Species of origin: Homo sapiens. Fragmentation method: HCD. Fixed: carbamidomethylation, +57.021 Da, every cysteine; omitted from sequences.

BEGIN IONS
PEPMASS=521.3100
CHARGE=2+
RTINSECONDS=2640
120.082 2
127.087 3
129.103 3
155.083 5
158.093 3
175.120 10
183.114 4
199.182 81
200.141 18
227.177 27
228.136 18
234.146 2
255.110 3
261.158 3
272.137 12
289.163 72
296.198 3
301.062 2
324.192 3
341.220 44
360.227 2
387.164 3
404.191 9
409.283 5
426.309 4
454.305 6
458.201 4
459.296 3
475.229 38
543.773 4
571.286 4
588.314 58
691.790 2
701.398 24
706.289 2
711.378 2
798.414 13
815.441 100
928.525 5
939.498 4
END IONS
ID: LINLLADNR (confidence 99%)
Formula: C45H80N14O14
Protein match: Nuclear receptor coactivator 5 (NCOA5, Q9HCD5)
Position in protein: 345-353
Protein's organism: Homo sapiens
Peak assignments: y1 = 175.120 | y2 = 289.163 | y3 = 404.191 | y4 = 475.229 | y5 = 588.314 | y6 = 701.398 | y7 = 815.441 | y8 = 928.525 | b2 = 227.177 | b3 = 341.220 | b4 = 454.305 | y1-NH3 = 158.093 | y2-NH3 = 272.137 | y3-NH3 = 387.164 | y4-NH3 = 458.201 | y5-NH3 = 571.286 | y7-NH3 = 798.414 | b3-NH3 = 324.192 | a2 = 199.182 | a4 = 426.309 | int(IN-CO) = 200.141 | int(IN) = 228.136